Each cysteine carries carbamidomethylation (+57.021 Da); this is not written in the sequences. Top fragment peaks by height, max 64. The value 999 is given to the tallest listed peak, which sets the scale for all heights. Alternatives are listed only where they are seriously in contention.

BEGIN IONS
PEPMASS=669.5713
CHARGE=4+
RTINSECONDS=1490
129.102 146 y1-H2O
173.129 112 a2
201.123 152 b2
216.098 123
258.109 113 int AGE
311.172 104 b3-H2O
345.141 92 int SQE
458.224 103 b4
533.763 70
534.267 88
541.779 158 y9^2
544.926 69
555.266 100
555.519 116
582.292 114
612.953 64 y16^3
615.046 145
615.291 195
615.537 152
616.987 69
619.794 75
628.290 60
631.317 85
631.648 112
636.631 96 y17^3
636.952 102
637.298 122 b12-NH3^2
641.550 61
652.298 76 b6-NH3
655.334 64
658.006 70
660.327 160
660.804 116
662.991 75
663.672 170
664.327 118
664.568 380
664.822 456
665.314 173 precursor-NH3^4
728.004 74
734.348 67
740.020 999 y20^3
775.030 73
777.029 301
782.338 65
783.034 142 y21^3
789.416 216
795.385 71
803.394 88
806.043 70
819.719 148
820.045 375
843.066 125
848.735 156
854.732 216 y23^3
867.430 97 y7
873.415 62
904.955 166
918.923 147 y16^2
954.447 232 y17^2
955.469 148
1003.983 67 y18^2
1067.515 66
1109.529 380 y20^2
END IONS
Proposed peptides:
- ISQEPNVAGEHQSTDSKYMETPVK - 0.90
Matched intensity: 40%
Backbone bonds with an ion: 9 of 23
Order not shown by the fragments: P5-N6, G9-D15, S16-K17, Y18-K24

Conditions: Sample conditions: run type: standard. Fragmentation mode: HCD. Source: synthetic peptides.